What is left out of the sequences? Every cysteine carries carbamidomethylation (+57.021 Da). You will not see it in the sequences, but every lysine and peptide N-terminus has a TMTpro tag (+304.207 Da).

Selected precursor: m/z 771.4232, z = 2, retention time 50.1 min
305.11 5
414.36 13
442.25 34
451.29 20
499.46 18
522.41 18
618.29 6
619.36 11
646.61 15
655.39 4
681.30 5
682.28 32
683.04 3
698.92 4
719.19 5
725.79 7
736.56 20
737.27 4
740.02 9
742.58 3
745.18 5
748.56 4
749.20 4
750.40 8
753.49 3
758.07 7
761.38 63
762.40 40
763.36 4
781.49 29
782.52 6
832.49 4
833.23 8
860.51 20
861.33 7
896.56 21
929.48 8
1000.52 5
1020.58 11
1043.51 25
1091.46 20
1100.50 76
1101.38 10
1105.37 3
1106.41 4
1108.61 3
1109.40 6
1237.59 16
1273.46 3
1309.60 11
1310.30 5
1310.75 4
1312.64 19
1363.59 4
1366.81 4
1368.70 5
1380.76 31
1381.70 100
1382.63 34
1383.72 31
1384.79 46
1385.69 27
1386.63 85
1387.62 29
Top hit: HGFDVCAK
Reliability: 0.99
Runners-up: -
Chemical formula: C56[13C]14H110N14[15N]4O18S | Calculated mass: 1540.8317 Da | Share of listed intensity explained: 41% | Backbone bonds with an ion: 7 of 7 | Protein: Solute carrier family 12 member 5 (Slc12a5, Q91V14) | Position in protein: 320-327 | Residues whose order the peaks leave open: none
What each peak is: y(1) at 451.29 | y(2) at 522.41 | y(3) at 682.28 | y(4) at 781.49 | y(5) at 896.56 | y(6) at 1043.51 | y(7) at 1100.50 | b(1) at 442.25 | b(2) at 499.46 | b(3) at 646.61 | b(4) at 761.38 | b(5) at 860.51 | b(6) at 1020.58 | b(7) at 1091.46 | a(1) at 414.36 | a(3) at 618.29 | a(5) at 832.49 | y(4) M+1 at 782.52 | b(5) M+1 at 861.33 | y(7) M+1 at 1101.38

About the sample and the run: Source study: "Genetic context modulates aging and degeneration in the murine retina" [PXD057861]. Sample species: Mus musculus. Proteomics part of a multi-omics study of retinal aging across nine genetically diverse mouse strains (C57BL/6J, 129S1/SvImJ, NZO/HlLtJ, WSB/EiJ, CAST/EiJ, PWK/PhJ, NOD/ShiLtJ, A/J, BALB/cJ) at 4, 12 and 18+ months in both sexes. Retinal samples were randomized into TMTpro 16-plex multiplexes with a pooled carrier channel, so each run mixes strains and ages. Experimental condition: material: retina; mixed conditions: nine mouse strains at 4, 12 and 18 months, both sexes, plus pooled carrier channel. Proteolysis: trypsin. Instrument: Orbitrap Eclipse (fragmentation by CID). The fragment scans are low resolution (about ±0.5 m/z).